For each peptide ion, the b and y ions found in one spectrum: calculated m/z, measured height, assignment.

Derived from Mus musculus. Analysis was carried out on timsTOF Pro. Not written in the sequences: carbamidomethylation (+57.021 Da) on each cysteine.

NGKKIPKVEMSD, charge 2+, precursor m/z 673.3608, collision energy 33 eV
352.117 38 y3
428.262 64 b4
481.160 67 y4
541.346 53 b5
580.228 40 y5
766.493 61 b7
805.376 100 y7
865.562 37 b8
918.460 43 y8
994.604 58 b9
1046.555 31 y9

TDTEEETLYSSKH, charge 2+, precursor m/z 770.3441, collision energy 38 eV
318.130 45 b3
371.204 38 y3
447.172 98 b4
458.236 33 y4
576.215 19 b5
621.299 100 y5
705.257 56 b6
734.383 67 y6
806.305 30 b7
835.431 41 y7
919.389 22 b8
964.473 40 y8
1093.516 60 y9

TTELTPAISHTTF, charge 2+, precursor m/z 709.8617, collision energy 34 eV
332.145 35 b3
445.229 41 b4
546.277 17 b5
592.273 38 y5
643.330 73 b6
714.367 38 b7
827.451 67 b8
873.446 100 y8
974.494 35 y9
1087.578 31 y10

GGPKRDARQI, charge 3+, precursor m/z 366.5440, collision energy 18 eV
306.167 26 b6^2
379.717 31 y6^2
416.262 29 y3
419.736 38 b8^2
443.764 63 y7^2
483.765 29 b9^2
487.299 40 y4
492.291 100 y8^2
520.802 63 y9^2
602.326 17 y5

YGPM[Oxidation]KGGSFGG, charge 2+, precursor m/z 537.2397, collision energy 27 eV
318.145 24 b3
465.180 53 b4
481.204 69 y6
609.299 100 y7
650.297 67 b6
707.318 53 b7
756.334 68 y8
794.350 96 b8
853.387 79 y9
910.409 89 y10
941.419 55 b9

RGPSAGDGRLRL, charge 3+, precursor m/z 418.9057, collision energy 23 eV
307.708 100 y5^2
398.215 12 b4
401.287 38 y3
429.251 56 y8^2
469.252 53 b5
521.294 42 y10^2
526.273 45 b6
549.804 57 y11^2
614.410 45 y5
641.300 59 b7
698.322 24 b8

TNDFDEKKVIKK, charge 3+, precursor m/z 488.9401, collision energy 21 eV
494.313 53 y8^2
567.848 39 y9^2
593.220 44 b5
615.455 18 y5
625.361 100 y10^2
659.854 53 b11^2
682.383 73 y11^2
722.263 16 b6
743.550 41 y6
987.620 24 y8

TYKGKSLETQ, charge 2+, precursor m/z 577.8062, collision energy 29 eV
393.213 15 b3
490.251 10 y4
577.283 14 y5
578.330 100 b5
665.362 22 b6
705.378 14 y6
762.399 36 y7
778.446 4 b7
890.494 31 y8
907.488 41 b8
1008.536 19 b9
1053.557 7 y9

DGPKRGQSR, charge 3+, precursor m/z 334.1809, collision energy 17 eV
302.170 100 y5^2
306.167 36 b6^2
366.217 27 y6^2
390.210 51 y3
413.712 40 b8^2
414.744 92 y7^2
443.254 30 y8^2
447.231 32 y4
731.427 14 y6

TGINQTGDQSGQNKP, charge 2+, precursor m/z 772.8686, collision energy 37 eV
358.208 69 y3
386.203 68 b4
486.267 49 y4
514.262 57 b5
543.289 42 y5
615.310 100 b6
630.321 67 y6
672.331 84 b7
758.379 90 y7
787.358 29 b8
873.406 57 y8
915.417 34 b9
930.428 97 y9
1002.449 35 b10
1031.475 72 y10
1059.470 32 b11

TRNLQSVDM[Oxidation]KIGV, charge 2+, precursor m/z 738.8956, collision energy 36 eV
416.287 13 y4
485.283 85 b4
563.322 79 y5
613.342 59 b5
678.349 83 y6
700.374 70 b6
799.442 100 b7
864.450 63 y8
914.469 89 b8
1061.504 75 b9

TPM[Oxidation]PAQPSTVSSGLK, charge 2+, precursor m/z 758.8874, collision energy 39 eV
346.143 51 b3
404.250 25 y4
443.196 15 b4
491.282 41 y5
514.233 36 b5
642.292 26 b6
691.398 25 y7
739.344 11 b7
778.430 39 y8
826.376 26 b8
875.483 100 y9
1003.542 13 y10
1026.492 41 b10
1074.579 32 y11